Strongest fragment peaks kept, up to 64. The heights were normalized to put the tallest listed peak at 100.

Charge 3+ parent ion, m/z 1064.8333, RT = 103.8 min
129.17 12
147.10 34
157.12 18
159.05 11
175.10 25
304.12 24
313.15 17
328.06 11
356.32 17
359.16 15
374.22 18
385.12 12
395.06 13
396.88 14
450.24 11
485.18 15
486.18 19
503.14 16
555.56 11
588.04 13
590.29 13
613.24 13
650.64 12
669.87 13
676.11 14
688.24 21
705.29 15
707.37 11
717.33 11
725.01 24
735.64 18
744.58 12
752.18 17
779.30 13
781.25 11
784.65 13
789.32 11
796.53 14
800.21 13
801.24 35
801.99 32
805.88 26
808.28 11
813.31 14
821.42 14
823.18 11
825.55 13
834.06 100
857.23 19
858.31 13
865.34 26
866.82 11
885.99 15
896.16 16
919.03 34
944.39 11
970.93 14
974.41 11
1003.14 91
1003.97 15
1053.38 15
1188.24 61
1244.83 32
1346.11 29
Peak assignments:
* 175.10 = y1 +R
* 304.12 = y2 +E
* 821.42 = y7
* 805.88 = y13^2
* 919.03 = y15^2 +PE
* 613.24 = y15^3
* 1003.14 = y17^2 +PA
* 1053.38 = y18^2 +T
* 1188.24 = y21^2 +GIV
* 1244.83 = y22^2 +L
* 1346.11 = y24^2 +SD
* 974.41 = y26^3 +TE
* 159.05 = b2 +SA
* 374.22 = b4 +NT
* 503.14 = b5 +E
* 590.29 = b6 +S
* 705.29 = b7 +D
* 157.12 = y1-18
* 485.18 = b5-18
* 486.18 = b5-17
* 688.24 = b7-17
* 800.21 = b8-18
* 801.24 = b8-17
* 857.23 = b9-18
* 669.87 = b14-18^2
What it could be:
* SANTESDLGIVTPAPEC[Carbamidomethyl]PRDFNGAFLEER (0.90)
Elemental formula: C136H210N38O49S
Calculated mass: 3191.4830 Da
Precursor mass error: -1.5 ppm
Bonds covered: 14 of 28
Species: Mus musculus
Precursor neutral mass: 3191.478 Da
Stretches of unproven order: S1-A2, G9-V11, P13-A14, P15-E16, C17-N22, G23-E27

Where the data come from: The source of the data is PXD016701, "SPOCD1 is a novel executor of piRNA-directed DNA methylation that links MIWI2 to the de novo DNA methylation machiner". The analysed material came from Mus musculus. Sample details: material: foetal testis; time: embryonic day 16.5; genotype: Spocd1 HA-tagged (Spocd1HA/+); treatment: benzonase; extract: anti-HA immunoprecipitation. Peptides were produced with trypsin as the protease. Instrument and fragmentation method: Orbitrap Fusion Lumos, HCD. MS2 resolution: low (0.5 m/z tolerance).